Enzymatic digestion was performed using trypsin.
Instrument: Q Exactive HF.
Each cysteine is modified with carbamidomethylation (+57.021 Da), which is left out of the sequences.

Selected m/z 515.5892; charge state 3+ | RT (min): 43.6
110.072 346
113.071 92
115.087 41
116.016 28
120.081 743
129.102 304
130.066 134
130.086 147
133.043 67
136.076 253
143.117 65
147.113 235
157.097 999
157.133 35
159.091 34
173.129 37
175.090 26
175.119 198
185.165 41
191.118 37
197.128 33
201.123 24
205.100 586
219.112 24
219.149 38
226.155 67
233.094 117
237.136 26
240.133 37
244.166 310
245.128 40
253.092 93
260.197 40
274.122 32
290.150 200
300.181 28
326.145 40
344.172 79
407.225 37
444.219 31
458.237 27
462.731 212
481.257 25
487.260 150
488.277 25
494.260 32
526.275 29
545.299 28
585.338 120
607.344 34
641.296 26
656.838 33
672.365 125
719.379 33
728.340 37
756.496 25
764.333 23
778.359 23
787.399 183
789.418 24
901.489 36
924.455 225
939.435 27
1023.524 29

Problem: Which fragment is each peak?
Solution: 147.113 is y1, 260.197 is y2, 488.277 is y4, 585.338 is y5, 672.365 is y6, 787.399 is y7, 924.455 is y8, 462.731 is y8²⁺, 1023.524 is y9, 656.838 is y12²⁺, 233.094 is b2, 129.102 is y1-H2O, 130.086 is y1-NH3, 205.100 is a2, 191.118 is AF-CO internal, 219.112 is AF internal, 237.136 is VH internal, 253.092 is HD internal, 274.122 is MAA internal, 290.150 is AAF internal, 326.145 is PNN internal, 110.072 is imm H, 120.081 is imm F

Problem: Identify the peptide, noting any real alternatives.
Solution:
1) TMAAFVHDSPNNLK, 99%

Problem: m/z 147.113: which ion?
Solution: That peak, m/z 147.113, is y1: the last residue (K), charge 1+.